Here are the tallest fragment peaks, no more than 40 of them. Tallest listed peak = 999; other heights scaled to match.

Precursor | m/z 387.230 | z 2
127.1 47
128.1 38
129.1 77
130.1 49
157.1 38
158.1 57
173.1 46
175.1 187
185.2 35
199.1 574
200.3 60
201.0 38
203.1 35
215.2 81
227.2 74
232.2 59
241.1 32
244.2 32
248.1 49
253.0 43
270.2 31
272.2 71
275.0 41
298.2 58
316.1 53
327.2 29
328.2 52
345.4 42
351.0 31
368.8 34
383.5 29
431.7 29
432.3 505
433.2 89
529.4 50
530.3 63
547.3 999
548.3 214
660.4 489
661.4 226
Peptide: ILDSIGR
Assignment confidence: confident
Runners-up: n/a
Modified residues: none; Formula: C33H60N10O11; Calculated mass: 772.4443 Da; Bonds covered: 6 of 6; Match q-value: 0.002; Protein: Myelin basic protein (Mbp, P04370); Residues: 169-175; Termini: one end was not made by the enzyme; Order not shown by the fragments: none
Fragment ions:
175.1: y1
232.2: y2
345.4: y3
432.3: y4
547.3: y5
660.4: y6
227.2: b2
158.1: y1-NH3
215.2: y2-NH3
328.2: y3-NH3
529.4: y5-H2O
530.3: y5-NH3
199.1: a2
433.2: y4 iso1
548.3: y5 iso1
661.4: y6 iso1

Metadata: Sample source (organism): Mus musculus. Sample conditions: strain: C57BL/6J; material: sciatic nerve myelin fraction (pooled nerves); extract: myelin isolated by sucrose gradient ultracentrifugation. Protease used: trypsin. Fragmentation by HCD; spectra measured on Orbitrap Fusion Lumos. The fragment scans are low resolution (about ±0.5 m/z).